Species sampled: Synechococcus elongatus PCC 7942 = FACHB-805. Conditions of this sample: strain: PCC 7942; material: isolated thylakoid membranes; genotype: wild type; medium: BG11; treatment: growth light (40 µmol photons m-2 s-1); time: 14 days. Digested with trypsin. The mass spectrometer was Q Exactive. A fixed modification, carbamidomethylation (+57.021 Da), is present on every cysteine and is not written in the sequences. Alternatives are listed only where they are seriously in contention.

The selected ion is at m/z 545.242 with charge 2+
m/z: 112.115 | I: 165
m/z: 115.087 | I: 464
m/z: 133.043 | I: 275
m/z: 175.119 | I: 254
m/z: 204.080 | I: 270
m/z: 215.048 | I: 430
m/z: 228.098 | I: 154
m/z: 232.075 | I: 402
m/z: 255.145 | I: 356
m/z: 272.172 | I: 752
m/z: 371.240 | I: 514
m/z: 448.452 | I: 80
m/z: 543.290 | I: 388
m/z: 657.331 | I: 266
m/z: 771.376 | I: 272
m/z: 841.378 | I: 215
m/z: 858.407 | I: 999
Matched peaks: immonium C(cam) (133.043), y1 (175.119), a2 (204.080), b2 (232.075), y2-NH3 (255.145), y2 (272.172), y3 (371.240), y5 (543.290), y6 (657.331), y7 (771.376), y8-NH3 (841.378), y8 (858.407)
Possible identities: {"ACSNNGDVPR": 0.99}
Calculated mass: 1088.4669 Da
Share of listed intensity explained: 79%
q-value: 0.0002
Order taken from the database: A1-C2, G6-D7